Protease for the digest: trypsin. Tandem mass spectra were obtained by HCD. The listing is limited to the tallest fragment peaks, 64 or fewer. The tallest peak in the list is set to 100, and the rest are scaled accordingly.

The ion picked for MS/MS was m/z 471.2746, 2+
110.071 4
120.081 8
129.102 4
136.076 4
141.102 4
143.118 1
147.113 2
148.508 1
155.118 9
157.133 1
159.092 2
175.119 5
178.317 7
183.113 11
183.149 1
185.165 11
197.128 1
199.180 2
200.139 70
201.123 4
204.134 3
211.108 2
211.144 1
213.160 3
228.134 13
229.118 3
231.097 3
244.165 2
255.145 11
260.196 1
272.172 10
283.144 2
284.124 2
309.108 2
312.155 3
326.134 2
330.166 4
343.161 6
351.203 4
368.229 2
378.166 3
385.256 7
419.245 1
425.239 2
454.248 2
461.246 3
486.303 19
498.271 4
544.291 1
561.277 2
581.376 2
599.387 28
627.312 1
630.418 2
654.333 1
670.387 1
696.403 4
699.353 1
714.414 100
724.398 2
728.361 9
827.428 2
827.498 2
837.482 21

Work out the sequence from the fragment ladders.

A precursor at m/z 471.2746 with charge 2+ means a neutral mass of 940.535 Da.

y ions in order from the C-terminus, measured from water plus a proton (19.018):
y1 175.119: +156.101 = R
y2 272.172: +97.053 = P
y3 385.256: +113.084 = L/I
y4 486.303: +101.047 = T
y5 599.387: +113.084 = L/I
y6 714.414: +115.027 = D
y7 827.498: +113.084 = L/I
Step from the final y ion to the whole peptide (MH+): 114.04 = N

Stepping through the b ions from the N-terminus, beginning from a proton (1.007):
b2 228.134: +227.127 = a gap consistent with A + R, or L/I + N, or Q + V
b3 343.161: +115.027 = D

The sequence assigned to this spectrum is NIDLTLPR, and its computed mass is 940.534 Da. The steps do not tell L from I, so the letters chosen there are not shown by the ladders.

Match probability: 0.99
Marked peaks: 175.119 y1, 183.149 LP-CO internal, 200.139 a2, 201.123 ID-CO internal, 211.108 b2-NH3, 211.144 LP internal, 228.134 b2, 229.118 ID internal, 255.145 y2-NH3, 272.172 y2, 312.155 DLT-H2O internal, 326.134 b3-NH3, 330.166 DLT internal, 343.161 b3, 368.229 y3-NH3, 385.256 y3, 486.303 y4, 581.376 y5-H2O, 599.387 y5, 696.403 y6-H2O, 714.414 y6, 827.498 y7
Apparently also in the isolation window: LVTEFFGK [z=2] - 147.113 y1, 204.134 y2, 213.160 b2, 351.203 y3, 498.271 y4, 627.312 y5, 728.361 y6, 827.428 y7